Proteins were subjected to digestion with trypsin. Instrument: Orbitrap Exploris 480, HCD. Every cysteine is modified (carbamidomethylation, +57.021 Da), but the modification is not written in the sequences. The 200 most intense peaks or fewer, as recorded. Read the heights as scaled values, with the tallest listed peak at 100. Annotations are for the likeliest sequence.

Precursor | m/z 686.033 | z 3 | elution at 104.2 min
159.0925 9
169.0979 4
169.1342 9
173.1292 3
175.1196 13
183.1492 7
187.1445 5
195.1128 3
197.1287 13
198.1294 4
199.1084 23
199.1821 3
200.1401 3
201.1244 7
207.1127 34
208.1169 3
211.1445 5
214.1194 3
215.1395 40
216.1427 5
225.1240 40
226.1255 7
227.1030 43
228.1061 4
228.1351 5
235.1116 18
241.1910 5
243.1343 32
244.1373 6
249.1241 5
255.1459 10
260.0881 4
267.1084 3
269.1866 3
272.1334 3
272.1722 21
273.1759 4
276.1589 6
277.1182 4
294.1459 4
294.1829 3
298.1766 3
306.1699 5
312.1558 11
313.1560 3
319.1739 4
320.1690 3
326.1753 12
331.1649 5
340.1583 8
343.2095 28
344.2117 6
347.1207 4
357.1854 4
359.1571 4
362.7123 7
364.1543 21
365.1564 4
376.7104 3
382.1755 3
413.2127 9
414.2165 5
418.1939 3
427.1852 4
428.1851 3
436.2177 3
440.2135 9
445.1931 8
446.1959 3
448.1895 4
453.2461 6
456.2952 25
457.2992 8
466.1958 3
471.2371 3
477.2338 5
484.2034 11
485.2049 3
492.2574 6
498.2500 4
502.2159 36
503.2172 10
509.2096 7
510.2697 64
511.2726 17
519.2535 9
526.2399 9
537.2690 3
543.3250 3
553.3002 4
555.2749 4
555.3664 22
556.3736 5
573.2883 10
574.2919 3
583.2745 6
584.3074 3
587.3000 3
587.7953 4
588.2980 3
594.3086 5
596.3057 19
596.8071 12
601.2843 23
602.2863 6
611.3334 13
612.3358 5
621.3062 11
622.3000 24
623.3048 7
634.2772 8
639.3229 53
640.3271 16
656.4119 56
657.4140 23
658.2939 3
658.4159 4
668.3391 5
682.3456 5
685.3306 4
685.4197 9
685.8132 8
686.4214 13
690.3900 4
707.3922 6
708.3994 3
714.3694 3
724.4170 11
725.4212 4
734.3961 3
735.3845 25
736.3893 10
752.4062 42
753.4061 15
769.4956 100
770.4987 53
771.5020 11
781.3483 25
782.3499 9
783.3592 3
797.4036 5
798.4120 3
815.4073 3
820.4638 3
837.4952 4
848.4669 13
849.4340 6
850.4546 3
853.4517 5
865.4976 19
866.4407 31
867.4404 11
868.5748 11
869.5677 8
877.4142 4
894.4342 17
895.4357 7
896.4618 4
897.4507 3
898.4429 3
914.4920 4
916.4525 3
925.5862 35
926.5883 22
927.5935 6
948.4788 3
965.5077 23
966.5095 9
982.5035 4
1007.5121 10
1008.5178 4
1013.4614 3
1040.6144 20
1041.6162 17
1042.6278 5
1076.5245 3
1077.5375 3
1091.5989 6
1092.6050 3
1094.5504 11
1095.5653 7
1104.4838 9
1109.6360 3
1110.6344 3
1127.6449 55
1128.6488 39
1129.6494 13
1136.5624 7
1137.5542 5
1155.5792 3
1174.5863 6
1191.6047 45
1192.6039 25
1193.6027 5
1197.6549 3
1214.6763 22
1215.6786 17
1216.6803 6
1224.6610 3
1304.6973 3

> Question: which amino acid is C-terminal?
That is lysine (K).

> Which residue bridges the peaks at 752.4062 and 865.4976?
They sit 113.0914 apart, and that matches leucine or isoleucine (L/I) (residue mass 113.0841).

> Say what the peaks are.
159.09 [imm W], 183.15 [a2], 207.11 [y3^2+], 211.14 [b2], 276.16 [y2], 413.21 [y3], 414.22 [NWL internal], 436.22 [b5-NH3], 440.21 [PEVN internal], 453.25 [b5], 471.24 [GNWL internal], 492.26 [y4-H2O], 510.27 [y4], 511.27 [y4 isotope], 526.24 [PAGNW internal], 553.30 [PEVNL internal], 587.30 [y10-H2O^2+], 587.80 [y10-NH3^2+], 588.30 [y10-NH3^2+ isotope], 596.31 [y10^2+], 596.81 [y10^2+ isotope], 611.33 [a6], 612.34 [a6 isotope], 622.30 [b6-NH3], 623.30 [b6-NH3 isotope], 639.32 [b6], 640.33 [b6 isotope], 682.35 [PEVNLE internal], 724.42 [a7], 725.42 [a7 isotope], 734.40 [b7-H2O], 735.38 [b7-NH3], 736.39 [b7-NH3 isotope], 752.41 [b7], 753.41 [b7 isotope], 837.50 [a8], 848.47 [b8-NH3], 850.45 [y14-H2O^2+], 865.50 [b8], 866.44 [y7], 867.44 [y7 isotope], 948.48 [y8-NH3], 965.51 [y8], 966.51 [y8 isotope], 1077.54 [y9-NH3], 1091.60 [b10], 1092.61 [b10 isotope], 1094.55 [y9], 1174.59 [y10-NH3], 1191.60 [y10], 1192.60 [y10 isotope], 1193.60 [y10 2nd isotope], 1304.70 [b12]

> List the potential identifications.
LPAGNWLIPEVNLEPHEK
Match probability: 0.99
Runners-up: none
Apparently also in the isolation window: EFLEYFSPAIR, 2+, precursor 686.35. Ions: 175.12 [y1], 277.12 [b2], 456.30 [y4], 543.33 [y5], 982.50 [y8], 1013.46 [b8]